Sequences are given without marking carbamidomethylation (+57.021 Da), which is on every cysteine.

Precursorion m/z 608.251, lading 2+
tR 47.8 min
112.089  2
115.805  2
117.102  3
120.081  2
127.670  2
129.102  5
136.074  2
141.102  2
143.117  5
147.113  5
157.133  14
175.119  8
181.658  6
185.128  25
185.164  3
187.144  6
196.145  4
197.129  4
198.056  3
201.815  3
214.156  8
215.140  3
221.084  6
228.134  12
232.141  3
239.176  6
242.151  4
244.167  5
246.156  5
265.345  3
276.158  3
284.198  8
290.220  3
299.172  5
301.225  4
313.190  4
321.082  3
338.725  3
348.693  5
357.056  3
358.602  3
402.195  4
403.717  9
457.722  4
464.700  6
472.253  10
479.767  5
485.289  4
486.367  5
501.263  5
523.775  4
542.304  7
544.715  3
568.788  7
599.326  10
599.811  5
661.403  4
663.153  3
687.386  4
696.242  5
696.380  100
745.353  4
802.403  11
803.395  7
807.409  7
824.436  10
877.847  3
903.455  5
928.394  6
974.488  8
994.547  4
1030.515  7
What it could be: {"(ac)-MNPEDDPEAR": "good, 90%"}
Mods: acetylation on the N-terminus; Chemical formula: C48H74N14O21S; Monoisotopic mass: 1214.4874 Da; Cleavages seen: 4 of 9; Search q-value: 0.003; Protein: Possible conserved membrane protein (Rv0314c, O07241); Protein positions: 10-19; Organism: Mycobacterium tuberculosis; Measured neutral mass: 1214.487 Da; Residues the ladder does not order: M1-N2, P3-D6, P7-E8
Identified fragments:
* 175.119 = y(1)
* 246.156 = y(2)
* 464.700 = y(8)^2
* 472.253 = y(4)
* 928.394 = y(8)

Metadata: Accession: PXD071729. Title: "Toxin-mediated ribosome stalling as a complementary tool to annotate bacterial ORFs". The sample was obtained from Mycobacterium tuberculosis H37Rv. The enzyme used for digestion was trypsin. The peptides were measured on Orbitrap Eclipse.